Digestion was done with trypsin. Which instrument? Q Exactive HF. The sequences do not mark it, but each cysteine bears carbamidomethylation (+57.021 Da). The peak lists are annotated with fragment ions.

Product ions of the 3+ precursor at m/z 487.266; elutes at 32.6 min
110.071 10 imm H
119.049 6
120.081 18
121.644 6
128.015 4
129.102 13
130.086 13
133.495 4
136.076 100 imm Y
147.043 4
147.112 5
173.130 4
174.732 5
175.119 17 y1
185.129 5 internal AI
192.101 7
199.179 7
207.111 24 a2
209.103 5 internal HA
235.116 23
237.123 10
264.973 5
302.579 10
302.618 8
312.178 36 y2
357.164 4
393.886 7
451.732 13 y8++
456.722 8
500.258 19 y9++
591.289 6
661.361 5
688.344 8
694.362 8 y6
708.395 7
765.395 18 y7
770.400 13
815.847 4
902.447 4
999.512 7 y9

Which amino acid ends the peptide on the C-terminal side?
Arginine, R.

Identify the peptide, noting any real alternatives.
YAILPHAGPLDHR (99%)